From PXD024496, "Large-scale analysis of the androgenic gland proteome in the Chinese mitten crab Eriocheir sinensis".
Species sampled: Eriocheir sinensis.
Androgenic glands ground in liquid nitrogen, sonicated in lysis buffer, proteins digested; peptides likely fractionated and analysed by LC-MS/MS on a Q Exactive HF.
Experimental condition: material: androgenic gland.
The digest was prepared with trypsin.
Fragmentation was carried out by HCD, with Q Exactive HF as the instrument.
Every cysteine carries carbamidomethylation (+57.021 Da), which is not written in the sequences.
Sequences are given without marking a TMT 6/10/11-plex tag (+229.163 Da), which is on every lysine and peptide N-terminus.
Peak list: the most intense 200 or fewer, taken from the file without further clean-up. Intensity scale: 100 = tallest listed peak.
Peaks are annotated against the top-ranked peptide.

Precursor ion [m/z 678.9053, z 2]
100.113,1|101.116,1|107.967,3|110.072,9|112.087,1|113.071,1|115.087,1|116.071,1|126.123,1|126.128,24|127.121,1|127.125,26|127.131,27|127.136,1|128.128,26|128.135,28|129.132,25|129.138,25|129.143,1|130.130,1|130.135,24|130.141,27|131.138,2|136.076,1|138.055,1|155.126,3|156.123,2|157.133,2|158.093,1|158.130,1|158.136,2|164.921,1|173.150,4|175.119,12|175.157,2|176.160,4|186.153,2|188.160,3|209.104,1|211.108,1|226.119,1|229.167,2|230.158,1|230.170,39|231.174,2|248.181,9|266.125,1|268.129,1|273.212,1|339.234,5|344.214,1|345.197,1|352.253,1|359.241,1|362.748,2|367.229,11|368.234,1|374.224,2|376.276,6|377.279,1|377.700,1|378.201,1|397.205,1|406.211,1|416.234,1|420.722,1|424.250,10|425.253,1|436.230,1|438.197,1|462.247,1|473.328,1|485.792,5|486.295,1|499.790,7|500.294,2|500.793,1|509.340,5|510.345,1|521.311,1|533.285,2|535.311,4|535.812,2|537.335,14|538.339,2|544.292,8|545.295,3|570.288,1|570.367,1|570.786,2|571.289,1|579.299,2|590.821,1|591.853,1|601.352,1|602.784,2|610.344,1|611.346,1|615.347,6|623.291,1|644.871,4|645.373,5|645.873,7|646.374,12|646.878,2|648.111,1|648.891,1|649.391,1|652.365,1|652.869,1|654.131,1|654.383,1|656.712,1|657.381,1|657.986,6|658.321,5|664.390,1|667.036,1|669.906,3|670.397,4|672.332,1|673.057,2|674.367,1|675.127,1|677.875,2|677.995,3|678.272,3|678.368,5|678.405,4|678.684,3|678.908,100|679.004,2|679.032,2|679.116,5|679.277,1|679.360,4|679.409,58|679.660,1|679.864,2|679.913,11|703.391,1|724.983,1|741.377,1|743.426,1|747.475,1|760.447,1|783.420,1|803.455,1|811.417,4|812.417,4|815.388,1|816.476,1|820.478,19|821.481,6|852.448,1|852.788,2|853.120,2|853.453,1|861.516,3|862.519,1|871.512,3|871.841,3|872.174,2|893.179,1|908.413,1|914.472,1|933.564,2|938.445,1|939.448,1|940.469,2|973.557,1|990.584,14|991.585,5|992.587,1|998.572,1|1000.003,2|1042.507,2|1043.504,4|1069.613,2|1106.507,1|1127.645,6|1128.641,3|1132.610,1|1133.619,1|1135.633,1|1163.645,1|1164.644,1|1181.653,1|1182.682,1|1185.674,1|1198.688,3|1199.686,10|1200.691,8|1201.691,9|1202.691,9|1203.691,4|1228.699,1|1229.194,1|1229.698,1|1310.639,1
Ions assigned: 175.119 y1+ +R, 359.241 y3+ +AI, 610.344 y6+ +GGH, 820.478 y8+ +PL, 933.564 y9+ +L, 990.584 y10+ +G, 367.229 b1+ +H, 424.250 b2+ +G, 537.335 b3+ +L, 747.475 b5+ +PL, 861.516 b7+ +GG, 998.572 b8+ +H, 499.790 b8++, 1069.613 b9+ +A, 535.311 b9++, 591.853 b10++ +I, 158.093 y1-NH3+, 803.455 y8-NH3+, 973.557 y10-NH3+, 339.234 a1+, 509.340 a3+, 669.906 prec-H2O++, 670.397 prec-NH3++, 678.908 prec++, 266.125 int. GHA, 462.247 int. PLGGH, 533.285 int. PLGGHA, 110.072 immonium H, 112.087 immonium R-NH3, 230.170 whole tag, 126.123 reporter, 126.128 reporter, 127.121 reporter, 127.125 reporter, 127.131 reporter, 127.136 reporter, 128.128 reporter, 128.135 reporter, 129.132 reporter, 129.138 reporter, 129.143 reporter, 130.130 reporter, 130.135 reporter, 130.141 reporter, 131.138 reporter, 231.174 whole tag 13C, 368.234 b1+ 13C, 425.253 b2+ 13C, 500.294 b8++ 13C, 500.793 b8++ 13C2, 510.345 a3+ 13C, 535.812 b9++ 13C, 538.339 b3+ 13C, 821.481 y8+ 13C, 862.519 b7+ 13C, 991.585 y10+ 13C, 992.587 y10+ 13C2
Call: HGLPLGGHAIR
Conf.: high, 99%
Chemical formula: C58[13C]4H102N19[15N]O14; Calculated mass: 1355.7989 Da; Mass error: -2.1 ppm; Matched intensity: 60%; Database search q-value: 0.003; Precursor neutral mass: 1355.796 Da